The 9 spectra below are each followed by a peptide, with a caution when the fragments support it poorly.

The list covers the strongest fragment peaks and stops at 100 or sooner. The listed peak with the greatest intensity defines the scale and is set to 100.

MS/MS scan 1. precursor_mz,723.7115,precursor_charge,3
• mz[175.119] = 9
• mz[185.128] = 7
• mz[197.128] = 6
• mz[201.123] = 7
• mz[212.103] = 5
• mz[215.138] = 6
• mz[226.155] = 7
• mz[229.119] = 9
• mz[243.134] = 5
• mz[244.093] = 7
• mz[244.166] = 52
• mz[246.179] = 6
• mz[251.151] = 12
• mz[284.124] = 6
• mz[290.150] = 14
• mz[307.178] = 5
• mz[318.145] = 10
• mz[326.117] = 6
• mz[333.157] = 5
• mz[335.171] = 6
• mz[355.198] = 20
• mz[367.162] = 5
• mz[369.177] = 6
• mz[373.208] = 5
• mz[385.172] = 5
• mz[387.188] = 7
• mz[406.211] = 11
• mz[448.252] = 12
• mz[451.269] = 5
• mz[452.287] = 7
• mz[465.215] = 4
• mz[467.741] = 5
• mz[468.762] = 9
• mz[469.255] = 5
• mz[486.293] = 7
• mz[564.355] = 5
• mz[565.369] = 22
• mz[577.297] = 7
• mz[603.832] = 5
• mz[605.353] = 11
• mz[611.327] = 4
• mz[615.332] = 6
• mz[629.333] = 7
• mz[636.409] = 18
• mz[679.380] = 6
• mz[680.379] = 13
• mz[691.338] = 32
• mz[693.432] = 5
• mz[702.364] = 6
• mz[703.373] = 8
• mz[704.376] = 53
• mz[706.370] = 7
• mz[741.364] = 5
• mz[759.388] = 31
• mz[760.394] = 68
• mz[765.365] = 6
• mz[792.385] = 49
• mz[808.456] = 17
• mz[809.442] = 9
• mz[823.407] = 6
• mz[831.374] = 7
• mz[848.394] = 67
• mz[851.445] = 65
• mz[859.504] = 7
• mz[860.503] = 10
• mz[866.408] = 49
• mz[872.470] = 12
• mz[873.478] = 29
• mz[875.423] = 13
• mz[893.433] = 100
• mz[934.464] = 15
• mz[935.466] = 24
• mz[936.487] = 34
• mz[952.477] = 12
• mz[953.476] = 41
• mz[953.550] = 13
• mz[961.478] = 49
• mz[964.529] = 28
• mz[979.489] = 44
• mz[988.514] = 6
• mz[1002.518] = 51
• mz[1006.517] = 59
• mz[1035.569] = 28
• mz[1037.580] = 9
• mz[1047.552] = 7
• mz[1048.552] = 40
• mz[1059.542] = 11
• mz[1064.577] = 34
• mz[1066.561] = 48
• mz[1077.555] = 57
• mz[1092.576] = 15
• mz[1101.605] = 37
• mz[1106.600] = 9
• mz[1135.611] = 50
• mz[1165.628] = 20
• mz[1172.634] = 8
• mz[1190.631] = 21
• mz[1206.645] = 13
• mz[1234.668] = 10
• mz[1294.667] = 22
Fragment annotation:
175.12: y_1 +R
448.25: y_4 +TTA
577.30: y_5 +E
691.34: y_6 +N
792.39: y_7 +T
893.43: y_8 +T
1006.52: y_9 +L
1077.56: y_10 +A
1190.63: y_11 +L
335.17: b_2 +K[Carbamyl]Y
290.15: b_4 2+ +FP
765.37: b_6 +DA
866.41: b_7 +T
979.49: b_8 +I
1092.58: b_9 +L
875.42: y_8-H2O
988.51: y_9-H2O
1059.54: y_10-H2O
1172.63: y_11-H2O
318.15: b_2-NH3
465.22: b_3-NH3
848.39: b_7-H2O
961.48: b_8-H2O
953.48: b_17-H2O 2+
307.18: a_2
1064.58: a_9
284.12: int. PDA
385.17: int. PDAT
Peptide call: K[Carbamyl]YFPDATILALTTNETTAR
Match probability: 75%
Other possibilities: [Carbamyl]-KYFPDATILALTTNETTAR (15%)

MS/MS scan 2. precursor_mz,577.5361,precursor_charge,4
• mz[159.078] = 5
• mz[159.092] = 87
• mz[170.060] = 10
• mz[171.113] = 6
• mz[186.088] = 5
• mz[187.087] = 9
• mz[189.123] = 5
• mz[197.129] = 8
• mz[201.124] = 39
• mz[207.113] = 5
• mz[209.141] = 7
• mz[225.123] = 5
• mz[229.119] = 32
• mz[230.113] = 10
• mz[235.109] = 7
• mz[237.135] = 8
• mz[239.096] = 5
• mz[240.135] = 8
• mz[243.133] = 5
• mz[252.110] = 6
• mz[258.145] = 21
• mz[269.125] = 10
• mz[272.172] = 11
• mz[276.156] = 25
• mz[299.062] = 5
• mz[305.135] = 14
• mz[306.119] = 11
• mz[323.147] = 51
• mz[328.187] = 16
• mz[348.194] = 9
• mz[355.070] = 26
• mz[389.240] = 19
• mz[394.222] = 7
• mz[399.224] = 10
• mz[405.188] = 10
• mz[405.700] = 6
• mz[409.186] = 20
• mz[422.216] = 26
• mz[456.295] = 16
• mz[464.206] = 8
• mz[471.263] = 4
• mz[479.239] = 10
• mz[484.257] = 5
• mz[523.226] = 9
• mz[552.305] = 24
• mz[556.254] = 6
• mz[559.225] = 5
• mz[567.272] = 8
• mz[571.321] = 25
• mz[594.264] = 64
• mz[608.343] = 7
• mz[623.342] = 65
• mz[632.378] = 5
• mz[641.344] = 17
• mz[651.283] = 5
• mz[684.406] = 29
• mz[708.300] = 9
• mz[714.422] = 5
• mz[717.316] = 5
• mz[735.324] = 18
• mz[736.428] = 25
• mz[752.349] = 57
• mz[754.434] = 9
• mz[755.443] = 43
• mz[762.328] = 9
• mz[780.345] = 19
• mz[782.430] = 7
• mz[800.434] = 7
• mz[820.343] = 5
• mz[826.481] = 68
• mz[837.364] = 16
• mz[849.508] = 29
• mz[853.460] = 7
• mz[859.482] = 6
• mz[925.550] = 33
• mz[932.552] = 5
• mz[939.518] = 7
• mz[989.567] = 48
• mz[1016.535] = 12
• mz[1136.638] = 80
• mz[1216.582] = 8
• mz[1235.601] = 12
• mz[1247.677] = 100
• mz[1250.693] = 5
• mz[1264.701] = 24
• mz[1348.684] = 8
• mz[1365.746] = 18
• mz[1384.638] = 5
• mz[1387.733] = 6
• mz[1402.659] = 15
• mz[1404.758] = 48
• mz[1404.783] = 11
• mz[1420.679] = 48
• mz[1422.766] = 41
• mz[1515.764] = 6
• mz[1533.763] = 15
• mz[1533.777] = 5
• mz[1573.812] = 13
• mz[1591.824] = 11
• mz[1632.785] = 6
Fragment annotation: none made
Peptide call: unknown

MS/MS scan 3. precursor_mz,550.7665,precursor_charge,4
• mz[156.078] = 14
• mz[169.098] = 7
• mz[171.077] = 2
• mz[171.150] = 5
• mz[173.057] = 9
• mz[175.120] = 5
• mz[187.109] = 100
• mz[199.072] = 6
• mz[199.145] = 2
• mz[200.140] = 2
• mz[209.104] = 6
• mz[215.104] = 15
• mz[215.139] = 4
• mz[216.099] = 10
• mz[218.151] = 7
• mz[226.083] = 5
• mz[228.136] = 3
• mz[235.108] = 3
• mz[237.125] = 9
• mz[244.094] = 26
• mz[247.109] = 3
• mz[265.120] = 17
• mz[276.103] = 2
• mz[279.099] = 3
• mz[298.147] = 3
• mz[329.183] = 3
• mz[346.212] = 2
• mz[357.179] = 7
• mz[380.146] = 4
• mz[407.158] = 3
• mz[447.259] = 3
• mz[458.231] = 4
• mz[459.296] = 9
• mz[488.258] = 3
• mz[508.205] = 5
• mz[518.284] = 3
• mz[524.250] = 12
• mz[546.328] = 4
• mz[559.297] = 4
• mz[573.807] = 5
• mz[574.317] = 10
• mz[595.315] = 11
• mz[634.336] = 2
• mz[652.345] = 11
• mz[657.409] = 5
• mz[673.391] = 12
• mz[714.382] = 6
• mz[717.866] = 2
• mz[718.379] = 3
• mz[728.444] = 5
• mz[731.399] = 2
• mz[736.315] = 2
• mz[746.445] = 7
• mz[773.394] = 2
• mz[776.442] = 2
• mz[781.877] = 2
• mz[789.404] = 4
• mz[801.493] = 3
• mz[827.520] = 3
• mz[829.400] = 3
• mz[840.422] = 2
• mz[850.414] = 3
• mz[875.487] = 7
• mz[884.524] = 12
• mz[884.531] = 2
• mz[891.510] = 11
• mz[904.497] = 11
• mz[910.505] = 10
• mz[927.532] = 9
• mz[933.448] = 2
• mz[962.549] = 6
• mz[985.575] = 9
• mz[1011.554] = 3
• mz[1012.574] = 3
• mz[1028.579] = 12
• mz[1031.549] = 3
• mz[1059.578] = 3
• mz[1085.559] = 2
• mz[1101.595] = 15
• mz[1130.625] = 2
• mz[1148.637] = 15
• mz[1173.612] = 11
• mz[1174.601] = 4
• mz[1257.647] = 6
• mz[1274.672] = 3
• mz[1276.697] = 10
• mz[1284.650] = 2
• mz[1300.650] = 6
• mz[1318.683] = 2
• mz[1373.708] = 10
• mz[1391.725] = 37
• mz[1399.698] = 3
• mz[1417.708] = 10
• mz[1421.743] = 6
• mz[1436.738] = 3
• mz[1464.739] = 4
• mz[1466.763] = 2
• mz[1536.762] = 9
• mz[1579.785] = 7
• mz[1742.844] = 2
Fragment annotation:
156.08: y_1 +H
298.15: y_3 +AA
524.25: y_5 +PE
652.35: y_6 +K
789.40: y_7 +H
1031.55: y_9 +AK[Carbamyl]
595.32: y_11 2+ +SA
1464.74: y_13 +FQ
1579.79: y_14 +D
1742.84: y_15 +Y
244.09: b_2 +NE
357.18: b_3 +L
458.23: b_4 +T
736.32: b_6 +YD
209.10: y_2-H2O
634.34: y_6-H2O
1085.56: y_10-NH3
1300.65: y_12-NH3
781.88: y_14-NH3 2+
226.08: b_2-H2O
216.10: a_2
329.18: a_3
Peptide call: NELTYDFQSAAK[Carbamyl]HKPEAAH
Match probability: 75%
Other possibilities: other (25%)

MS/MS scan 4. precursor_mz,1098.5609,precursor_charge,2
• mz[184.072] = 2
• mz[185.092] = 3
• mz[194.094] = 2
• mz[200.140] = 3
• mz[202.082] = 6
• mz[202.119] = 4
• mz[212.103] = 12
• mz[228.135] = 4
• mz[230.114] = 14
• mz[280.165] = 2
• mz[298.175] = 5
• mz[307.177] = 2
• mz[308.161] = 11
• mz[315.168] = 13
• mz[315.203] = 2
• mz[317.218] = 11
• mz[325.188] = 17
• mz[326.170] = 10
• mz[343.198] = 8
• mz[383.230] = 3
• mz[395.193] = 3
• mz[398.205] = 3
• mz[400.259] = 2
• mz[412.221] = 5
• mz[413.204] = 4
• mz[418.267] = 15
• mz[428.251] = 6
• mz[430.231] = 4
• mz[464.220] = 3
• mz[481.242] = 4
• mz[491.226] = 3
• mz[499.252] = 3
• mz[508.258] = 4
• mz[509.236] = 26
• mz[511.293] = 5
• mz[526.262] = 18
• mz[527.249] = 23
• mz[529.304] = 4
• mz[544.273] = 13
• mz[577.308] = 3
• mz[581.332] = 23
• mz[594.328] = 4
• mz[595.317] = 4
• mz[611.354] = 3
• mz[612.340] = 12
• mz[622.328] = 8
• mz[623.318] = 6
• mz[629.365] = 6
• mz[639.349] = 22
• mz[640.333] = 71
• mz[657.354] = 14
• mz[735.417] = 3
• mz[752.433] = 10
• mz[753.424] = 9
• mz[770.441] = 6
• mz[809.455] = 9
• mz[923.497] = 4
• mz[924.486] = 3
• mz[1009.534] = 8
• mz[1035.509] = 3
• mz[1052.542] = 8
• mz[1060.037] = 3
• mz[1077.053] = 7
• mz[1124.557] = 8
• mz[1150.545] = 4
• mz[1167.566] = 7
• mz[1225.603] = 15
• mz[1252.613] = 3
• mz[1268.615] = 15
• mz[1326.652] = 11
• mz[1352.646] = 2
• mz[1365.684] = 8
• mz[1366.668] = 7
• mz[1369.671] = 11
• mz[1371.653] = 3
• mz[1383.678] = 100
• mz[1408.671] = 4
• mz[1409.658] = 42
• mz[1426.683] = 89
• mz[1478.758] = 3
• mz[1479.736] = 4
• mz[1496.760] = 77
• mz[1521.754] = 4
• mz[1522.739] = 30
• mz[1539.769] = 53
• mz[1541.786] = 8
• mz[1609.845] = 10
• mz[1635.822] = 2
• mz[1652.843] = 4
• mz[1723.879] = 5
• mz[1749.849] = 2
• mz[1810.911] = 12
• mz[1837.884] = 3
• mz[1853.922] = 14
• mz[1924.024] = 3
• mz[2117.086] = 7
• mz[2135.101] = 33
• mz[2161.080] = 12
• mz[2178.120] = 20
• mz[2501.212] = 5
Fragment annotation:
317.22: y_3 +GLK
418.27: y_4 +T
581.33: y_5 +Y
752.43: y_6 +K[Carbamyl]
809.46: y_7 +G
923.50: y_8 +N
1052.54: y_9 +E
1167.57: y_10 +D
1268.62: y_11 +T
1369.67: y_12 +T
1426.68: y_13 +G
1539.77: y_14 +I
1652.84: y_15 +I
1853.92: y_17 +SN
230.11: b_2 +QT
343.20: b_3 +I
430.23: b_4 +S
544.27: b_5 +N
657.35: b_6 +I
770.44: b_7 +I
400.26: y_4-H2O
1035.51: y_9-NH3
1150.55: y_10-NH3
1352.65: y_12-NH3
1408.67: y_13-H2O
1409.66: y_13-NH3
1521.75: y_14-H2O
1522.74: y_14-NH3
1635.82: y_15-NH3
212.10: b_2-H2O
325.19: b_3-H2O
326.17: b_3-NH3
412.22: b_4-H2O
413.20: b_4-NH3
526.26: b_5-H2O
527.25: b_5-NH3
639.35: b_6-H2O
640.33: b_6-NH3
753.42: b_7-NH3
202.12: a_2
315.20: a_3
629.37: a_6
184.07: int. SN-H2O
200.14: int. NI-CO
202.08: int. SN
228.14: int. NI
315.17: int. ISN
428.25: int. ISNI
Peptide call: QTISNIIGTTDENGK[Carbamyl]YTGLK
Match probability: 90%
Other possibilities: none

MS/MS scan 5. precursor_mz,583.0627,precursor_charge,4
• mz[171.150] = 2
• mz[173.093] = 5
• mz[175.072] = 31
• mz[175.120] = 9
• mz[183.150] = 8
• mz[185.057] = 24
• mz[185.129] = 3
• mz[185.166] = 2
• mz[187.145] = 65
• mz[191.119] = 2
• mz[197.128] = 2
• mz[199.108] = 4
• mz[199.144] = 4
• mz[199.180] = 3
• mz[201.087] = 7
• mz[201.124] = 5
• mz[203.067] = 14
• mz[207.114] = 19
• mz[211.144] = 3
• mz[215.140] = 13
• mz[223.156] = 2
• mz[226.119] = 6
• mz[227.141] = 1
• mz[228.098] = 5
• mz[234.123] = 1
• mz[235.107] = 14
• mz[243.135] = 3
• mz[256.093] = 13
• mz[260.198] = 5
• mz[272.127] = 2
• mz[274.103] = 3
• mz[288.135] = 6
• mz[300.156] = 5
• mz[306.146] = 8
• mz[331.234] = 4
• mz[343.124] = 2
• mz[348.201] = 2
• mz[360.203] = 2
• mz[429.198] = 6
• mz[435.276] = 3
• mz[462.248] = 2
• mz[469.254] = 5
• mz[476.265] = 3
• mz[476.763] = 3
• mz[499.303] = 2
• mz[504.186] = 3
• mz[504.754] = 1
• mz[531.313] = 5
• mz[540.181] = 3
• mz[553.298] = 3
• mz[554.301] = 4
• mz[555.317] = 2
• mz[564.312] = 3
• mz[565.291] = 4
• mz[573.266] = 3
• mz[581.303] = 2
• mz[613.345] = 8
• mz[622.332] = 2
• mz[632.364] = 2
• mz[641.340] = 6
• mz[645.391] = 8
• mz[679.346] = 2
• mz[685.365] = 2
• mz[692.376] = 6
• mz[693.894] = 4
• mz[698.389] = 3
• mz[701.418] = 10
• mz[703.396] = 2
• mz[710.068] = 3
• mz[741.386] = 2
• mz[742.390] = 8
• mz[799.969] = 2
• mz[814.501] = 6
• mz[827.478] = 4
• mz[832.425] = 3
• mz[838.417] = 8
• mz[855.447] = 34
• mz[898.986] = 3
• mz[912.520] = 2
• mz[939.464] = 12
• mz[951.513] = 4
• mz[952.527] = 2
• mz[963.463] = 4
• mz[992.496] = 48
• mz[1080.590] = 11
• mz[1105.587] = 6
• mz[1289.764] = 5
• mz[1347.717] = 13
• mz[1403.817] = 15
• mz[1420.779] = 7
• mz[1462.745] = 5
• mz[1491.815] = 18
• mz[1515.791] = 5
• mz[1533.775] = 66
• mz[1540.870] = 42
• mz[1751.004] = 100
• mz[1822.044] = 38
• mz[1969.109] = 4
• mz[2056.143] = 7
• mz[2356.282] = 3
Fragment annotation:
260.20: y_2 +LK
331.23: y_3 +A
531.31: y_5 +AE
701.42: y_7 +GI
814.50: y_8 +I
1289.76: y_12
645.39: y_12 2+
1403.82: y_13 +N
1540.87: y_14 +H
827.48: y_15 2+ +L
1751.00: y_16 +P
1822.04: y_17 +A
1969.11: y_18 +F
2056.14: y_19 +S
203.07: b_2 +DS
274.10: b_3 +A
693.89: y_13-NH3 2+
185.06: b_2-H2O
256.09: b_3-H2O
343.12: b_4-H2O
175.07: a_2
272.13: int. AEA
288.14: int. ASF-H2O
306.15: int. ASF
462.25: int. PLHN
476.27: int. PAH[Carbamidomethyl]L
Peptide call: DSASFAPLHNPAH[Carbamidomethyl]LIGIAEALK
Match probability: 70%
Other possibilities: other (30%)

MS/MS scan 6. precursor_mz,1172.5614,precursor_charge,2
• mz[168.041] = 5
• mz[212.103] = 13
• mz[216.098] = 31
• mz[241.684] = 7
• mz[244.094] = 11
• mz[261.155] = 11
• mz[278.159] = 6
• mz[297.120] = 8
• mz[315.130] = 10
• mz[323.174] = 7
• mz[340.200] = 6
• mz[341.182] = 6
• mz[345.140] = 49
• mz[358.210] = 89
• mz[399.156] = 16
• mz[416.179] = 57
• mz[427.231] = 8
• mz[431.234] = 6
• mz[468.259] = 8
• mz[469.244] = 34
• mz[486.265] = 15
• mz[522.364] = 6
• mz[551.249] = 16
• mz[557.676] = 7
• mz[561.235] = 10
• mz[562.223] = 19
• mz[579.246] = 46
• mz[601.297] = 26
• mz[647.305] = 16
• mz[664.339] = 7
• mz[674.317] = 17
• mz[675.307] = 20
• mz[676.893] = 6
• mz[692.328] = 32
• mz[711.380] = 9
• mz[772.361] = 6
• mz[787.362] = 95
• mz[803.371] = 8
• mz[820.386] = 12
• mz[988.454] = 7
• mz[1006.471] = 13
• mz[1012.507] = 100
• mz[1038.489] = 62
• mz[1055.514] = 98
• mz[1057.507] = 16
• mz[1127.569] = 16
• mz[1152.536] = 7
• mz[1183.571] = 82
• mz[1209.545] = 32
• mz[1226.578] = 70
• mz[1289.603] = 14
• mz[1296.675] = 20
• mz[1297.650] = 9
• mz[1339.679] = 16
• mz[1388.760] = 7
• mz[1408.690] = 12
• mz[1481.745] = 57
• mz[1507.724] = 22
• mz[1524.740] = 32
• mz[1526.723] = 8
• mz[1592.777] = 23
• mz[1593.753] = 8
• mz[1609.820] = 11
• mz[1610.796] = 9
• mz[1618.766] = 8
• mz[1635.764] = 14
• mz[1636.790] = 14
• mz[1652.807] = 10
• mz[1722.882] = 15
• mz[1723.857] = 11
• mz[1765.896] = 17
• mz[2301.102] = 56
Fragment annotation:
261.16: y_2 +NK
358.21: y_3 +P
486.27: y_4 +Q
601.30: y_5 +D
787.36: y_7 +GE
1055.51: y_9 +PK[Carbamyl]
1226.58: y_11 +GN
1339.68: y_12 +L
1524.74: y_14 +GQ
1652.81: y_15 +Q
1765.90: y_16 +L
216.10: b_2 +TN
345.14: b_3 +E
416.18: b_4 +A
579.25: b_5 +Y
692.33: b_6 +L
820.39: b_7 +Q
1289.60: b_12
340.20: y_3-H2O
341.18: y_3-NH3
468.26: y_4-H2O
469.24: y_4-NH3
1038.49: y_9-NH3
1152.54: y_10-NH3
1209.55: y_11-NH3
1507.72: y_14-NH3
1635.76: y_15-NH3
399.16: b_4-NH3
561.24: b_5-H2O
562.22: b_5-NH3
674.32: b_6-H2O
675.31: b_6-NH3
803.37: b_7-NH3
988.45: b_9-NH3
551.25: a_5
212.10: int. NP
244.09: int. NE
297.12: int. NEA-H2O
315.13: int. NEA
427.23: int. LQGQ
Peptide call: TNEAYLQGQLGNPK[Carbamyl]GEDQPNK
Match probability: 90%
Other possibilities: none

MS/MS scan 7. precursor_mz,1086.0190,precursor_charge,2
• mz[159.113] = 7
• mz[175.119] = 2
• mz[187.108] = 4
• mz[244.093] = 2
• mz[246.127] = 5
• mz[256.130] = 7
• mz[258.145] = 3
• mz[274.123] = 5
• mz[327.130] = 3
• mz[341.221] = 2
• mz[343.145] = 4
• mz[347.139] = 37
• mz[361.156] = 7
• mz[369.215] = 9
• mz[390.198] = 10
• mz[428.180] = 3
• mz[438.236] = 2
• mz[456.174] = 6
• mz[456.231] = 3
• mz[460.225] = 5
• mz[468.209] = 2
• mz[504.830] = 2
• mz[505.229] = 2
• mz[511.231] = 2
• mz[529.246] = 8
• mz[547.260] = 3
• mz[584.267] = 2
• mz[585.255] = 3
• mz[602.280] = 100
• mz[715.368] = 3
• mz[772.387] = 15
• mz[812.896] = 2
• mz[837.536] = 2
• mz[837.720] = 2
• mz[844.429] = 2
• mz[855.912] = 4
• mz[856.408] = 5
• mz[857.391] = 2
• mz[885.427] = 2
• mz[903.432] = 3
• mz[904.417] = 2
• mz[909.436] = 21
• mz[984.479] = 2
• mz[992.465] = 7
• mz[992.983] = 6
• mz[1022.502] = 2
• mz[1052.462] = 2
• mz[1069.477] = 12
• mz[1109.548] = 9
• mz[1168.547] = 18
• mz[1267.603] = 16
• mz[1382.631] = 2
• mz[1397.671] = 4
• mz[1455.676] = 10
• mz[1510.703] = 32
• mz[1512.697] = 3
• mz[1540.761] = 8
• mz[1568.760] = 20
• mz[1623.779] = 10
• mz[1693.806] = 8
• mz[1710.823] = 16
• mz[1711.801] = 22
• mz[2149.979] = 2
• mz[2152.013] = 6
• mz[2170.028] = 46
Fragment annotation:
390.20: y_3 +NEK
505.23: y_4 +D
602.28: y_5 +P
715.37: y_6 +I
772.39: y_7 +G
909.44: y_8 +H
1069.48: y_9 +C[Carbamidomethyl]
1168.55: y_10 +V
1267.60: y_11 +V
1510.70: y_13 +NE
1623.78: y_14 +I
1710.82: y_15 +S
855.91: y_15 2+
992.47: y_17 2+ +C[Carbamidomethyl]I
187.11: b_2 +SV
347.14: b_3 +C[Carbamidomethyl]
460.23: b_4 +I
547.26: b_5 +S
903.43: b_8 +INE
1455.68: b_13
1568.76: b_14 +I
258.15: y_2-H2O
584.27: y_5-H2O
585.26: y_5-NH3
1052.46: y_9-NH3
1693.81: y_15-NH3
529.25: b_5-H2O
885.43: b_8-H2O
984.48: b_9-H2O
159.11: a_2
1540.76: a_14
2170.03: parent
244.09: int. NE
246.13: int. C[Carbamidomethyl]I-CO
274.12: int. C[Carbamidomethyl]I
327.13: int. PDN
343.15: int. C[Carbamidomethyl]IS-H2O
361.16: int. C[Carbamidomethyl]IS
456.17: int. PDNE
856.41: y_15 2+ isotope
Peptide call: SVC[Carbamidomethyl]ISINEVVC[Carbamidomethyl]HGIPDNEK selected as M+1
Match probability: 99%
Other possibilities: none

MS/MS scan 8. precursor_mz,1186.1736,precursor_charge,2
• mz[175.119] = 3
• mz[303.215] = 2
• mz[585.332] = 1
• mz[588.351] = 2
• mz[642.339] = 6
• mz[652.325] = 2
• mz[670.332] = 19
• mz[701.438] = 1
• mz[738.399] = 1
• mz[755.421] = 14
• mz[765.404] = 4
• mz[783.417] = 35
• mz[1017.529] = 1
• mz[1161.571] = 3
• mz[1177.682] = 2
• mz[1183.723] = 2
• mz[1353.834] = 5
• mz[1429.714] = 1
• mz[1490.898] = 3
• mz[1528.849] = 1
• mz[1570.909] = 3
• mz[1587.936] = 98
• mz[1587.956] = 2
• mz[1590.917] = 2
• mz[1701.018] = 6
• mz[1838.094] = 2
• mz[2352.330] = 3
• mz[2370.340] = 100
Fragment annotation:
175.12: y_1 +R
588.35: y_5
701.44: y_6 +I
1183.72: y_11
1353.83: y_13 +GL
1490.90: y_14 +H
1587.94: y_15 +P
1701.02: y_16 +I
1838.09: y_17 +H
670.33: b_6
783.42: b_7 +I
1017.53: b_9 +PH
1570.91: y_15-NH3
652.33: b_6-H2O
765.40: b_7-H2O
642.34: a_6
755.42: a_7
2370.34: parent
Peptide call: LGSQFHIPHGLANALLISNVIR selected as M+1
Match probability: 90%
Other possibilities: none

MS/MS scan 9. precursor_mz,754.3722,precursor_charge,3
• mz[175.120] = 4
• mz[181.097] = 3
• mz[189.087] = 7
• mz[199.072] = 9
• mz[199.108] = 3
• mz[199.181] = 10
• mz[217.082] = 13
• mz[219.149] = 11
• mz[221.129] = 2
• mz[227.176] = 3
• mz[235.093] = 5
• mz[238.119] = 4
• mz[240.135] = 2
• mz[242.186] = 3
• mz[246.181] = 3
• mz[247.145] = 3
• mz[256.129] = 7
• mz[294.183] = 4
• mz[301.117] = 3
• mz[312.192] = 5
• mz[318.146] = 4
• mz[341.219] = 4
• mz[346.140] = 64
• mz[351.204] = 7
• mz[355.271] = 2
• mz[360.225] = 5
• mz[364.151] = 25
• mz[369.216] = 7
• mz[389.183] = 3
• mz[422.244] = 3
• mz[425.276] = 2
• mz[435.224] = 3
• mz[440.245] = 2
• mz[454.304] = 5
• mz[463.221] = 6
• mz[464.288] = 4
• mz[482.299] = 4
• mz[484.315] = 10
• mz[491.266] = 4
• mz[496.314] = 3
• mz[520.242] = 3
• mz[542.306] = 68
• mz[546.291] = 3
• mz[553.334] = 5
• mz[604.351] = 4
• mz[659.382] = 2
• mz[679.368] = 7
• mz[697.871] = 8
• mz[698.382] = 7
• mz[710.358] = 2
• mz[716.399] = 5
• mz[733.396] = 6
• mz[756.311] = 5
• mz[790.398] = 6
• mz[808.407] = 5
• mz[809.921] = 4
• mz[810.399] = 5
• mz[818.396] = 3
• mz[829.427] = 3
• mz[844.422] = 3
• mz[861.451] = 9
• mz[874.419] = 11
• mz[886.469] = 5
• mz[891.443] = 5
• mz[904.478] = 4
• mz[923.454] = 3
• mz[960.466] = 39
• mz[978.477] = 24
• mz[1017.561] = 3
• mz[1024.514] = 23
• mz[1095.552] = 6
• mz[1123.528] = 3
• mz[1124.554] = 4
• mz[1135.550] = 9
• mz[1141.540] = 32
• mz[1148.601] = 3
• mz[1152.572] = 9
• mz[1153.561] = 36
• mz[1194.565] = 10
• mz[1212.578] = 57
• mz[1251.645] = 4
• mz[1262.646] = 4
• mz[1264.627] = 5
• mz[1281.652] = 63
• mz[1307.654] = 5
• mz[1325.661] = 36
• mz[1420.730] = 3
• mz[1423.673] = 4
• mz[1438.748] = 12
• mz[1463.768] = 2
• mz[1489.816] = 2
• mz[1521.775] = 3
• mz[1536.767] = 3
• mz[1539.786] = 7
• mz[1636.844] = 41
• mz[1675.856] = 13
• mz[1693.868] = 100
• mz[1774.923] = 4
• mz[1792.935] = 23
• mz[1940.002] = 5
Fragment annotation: none made
Peptide call: unknown

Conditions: Derived from Enterobacter cloacae. Digestion: trypsin. The peptides were measured on Q Exactive Plus. These are deconvoluted peaks, so an ion of higher charge, the precursor included, can appear at its 1+ m/z.